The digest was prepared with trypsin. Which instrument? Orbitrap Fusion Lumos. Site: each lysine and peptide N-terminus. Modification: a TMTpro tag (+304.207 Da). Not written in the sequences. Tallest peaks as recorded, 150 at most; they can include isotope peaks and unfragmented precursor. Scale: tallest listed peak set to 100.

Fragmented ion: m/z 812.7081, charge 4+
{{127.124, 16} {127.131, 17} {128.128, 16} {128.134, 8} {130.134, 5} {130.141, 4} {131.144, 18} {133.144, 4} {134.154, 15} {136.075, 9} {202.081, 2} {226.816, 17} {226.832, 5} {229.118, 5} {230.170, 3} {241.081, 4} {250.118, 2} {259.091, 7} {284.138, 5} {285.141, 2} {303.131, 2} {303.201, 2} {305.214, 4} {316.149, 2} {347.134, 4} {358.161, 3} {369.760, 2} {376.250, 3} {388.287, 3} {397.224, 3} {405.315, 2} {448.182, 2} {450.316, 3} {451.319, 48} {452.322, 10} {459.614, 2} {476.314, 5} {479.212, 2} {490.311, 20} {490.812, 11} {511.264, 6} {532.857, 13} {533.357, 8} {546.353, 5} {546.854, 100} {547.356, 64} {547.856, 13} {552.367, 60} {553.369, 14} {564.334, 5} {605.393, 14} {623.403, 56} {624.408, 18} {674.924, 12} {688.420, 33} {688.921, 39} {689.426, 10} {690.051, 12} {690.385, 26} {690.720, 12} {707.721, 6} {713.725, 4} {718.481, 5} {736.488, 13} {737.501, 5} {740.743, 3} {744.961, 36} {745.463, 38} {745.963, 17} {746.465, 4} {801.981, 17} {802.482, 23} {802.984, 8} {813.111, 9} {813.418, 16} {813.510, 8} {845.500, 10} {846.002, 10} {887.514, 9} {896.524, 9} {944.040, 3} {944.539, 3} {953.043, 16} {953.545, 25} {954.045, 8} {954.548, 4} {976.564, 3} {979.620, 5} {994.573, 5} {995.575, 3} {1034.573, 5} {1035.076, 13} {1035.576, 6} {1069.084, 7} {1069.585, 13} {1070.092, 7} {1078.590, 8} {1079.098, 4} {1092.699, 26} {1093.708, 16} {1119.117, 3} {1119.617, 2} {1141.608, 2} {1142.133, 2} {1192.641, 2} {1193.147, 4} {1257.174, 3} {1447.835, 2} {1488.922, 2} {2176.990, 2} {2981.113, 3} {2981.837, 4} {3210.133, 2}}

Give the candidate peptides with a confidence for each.
- KNQIPWINSTNYSVEEIATK | firm

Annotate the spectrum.
y1+ = 451.319 | y2+ = 552.367 | y3+ = 623.403 | y4+ = 736.488 | y6+ = 994.573 | b3+ = 979.620 | b3++ = 490.311 | b4+ = 1092.699 | b4++ = 546.854 | b6++ = 688.420 | b7+ = 1488.922 | b7++ = 744.961 | b8++ = 801.981 | b9++ = 845.500 | b11++ = 953.043 | b12++ = 1034.573 | y3-H2O+ = 605.393 | y3-H2O++ = 303.201 | y4-H2O+ = 718.481 | y6-H2O+ = 976.564 | b10-NH3++ = 887.514 | b11-H2O++ = 944.040 | b13-H2O++ = 1069.084 | b13-NH3++ = 1069.585 | b14-NH3++ = 1119.117 | internal-NS = 202.081 | internal-VE = 229.118 | internal-EE-H2O = 241.081 | internal-EE = 259.091 | internal-PW = 284.138 | internal-NST = 303.131 | internal-SVE = 316.149 | internal-VEE = 358.161 | internal-IPW = 397.224 | internal-YSVE = 479.212 | internal-PWIN = 511.264 | immonium Y = 136.075 | whole tag = 305.214 | reporter = 127.124 | reporter = 127.131 | reporter = 128.128 | reporter = 128.134 | reporter = 130.134 | reporter = 130.141 | reporter = 131.144 | reporter = 133.144 | reporter = 134.154 | internal-PW iso1 = 285.141 | y1+ iso1 = 452.322 | b3++ iso1 = 490.812 | b4++ iso1 = 547.356 | b4++ iso2 = 547.856 | y2+ iso1 = 553.369 | y3+ iso1 = 624.408 | b6++ iso1 = 688.921 | b6++ iso2 = 689.426 | b7++ iso1 = 745.463 | b7++ iso2 = 745.963 | b7++ iso3 = 746.465 | b8++ iso1 = 802.482 | b8++ iso2 = 802.984 | b9++ iso1 = 846.002 | b11-H2O++ iso1 = 944.539 | b11++ iso1 = 953.545 | b11++ iso2 = 954.045 | b11++ iso3 = 954.548 | y6+ iso1 = 995.575 | b13-NH3++ iso1 = 1070.092 | b4+ iso1 = 1093.708 | b14-NH3++ iso1 = 1119.617

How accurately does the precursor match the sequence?
The m/z should be 812.7090 in theory, so the error is -1.1 ppm.